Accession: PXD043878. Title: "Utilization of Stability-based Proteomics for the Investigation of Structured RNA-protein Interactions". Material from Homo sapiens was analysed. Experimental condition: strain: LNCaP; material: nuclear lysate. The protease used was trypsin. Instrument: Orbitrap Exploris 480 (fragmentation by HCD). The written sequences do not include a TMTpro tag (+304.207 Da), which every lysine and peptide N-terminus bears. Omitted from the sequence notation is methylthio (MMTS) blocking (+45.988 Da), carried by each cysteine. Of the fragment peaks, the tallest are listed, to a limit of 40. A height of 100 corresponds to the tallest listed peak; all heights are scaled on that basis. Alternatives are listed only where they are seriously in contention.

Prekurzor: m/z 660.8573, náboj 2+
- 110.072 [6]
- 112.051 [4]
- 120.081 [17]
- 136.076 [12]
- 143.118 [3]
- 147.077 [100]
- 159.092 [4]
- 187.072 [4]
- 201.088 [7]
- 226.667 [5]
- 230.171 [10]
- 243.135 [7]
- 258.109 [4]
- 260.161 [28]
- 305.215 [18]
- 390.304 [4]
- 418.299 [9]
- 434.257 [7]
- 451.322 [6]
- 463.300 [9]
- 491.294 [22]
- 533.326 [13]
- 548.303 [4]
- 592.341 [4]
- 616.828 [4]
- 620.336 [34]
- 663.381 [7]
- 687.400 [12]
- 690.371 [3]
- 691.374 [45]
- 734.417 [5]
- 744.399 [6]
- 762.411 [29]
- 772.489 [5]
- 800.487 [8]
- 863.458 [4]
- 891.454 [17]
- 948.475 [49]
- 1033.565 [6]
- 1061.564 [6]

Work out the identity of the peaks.
147.08: y1; 159.09: W immonium; 187.07: int EG; 201.09: int EA; 243.14: y2-NH3; 258.11: int AEG; 260.16: y2; 305.22: intact tag; 463.30: a1; 491.29: b1; 592.34: a2; 620.34: b2; 663.38: a3; 691.37: b3; 734.42: a4; 744.40: b4-H2O; 762.41: b4; 863.46: a5; 891.45: b5; 948.48: b6; 1033.57: a7; 1061.56: b7

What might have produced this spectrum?
WEAAEGLLQ [99%]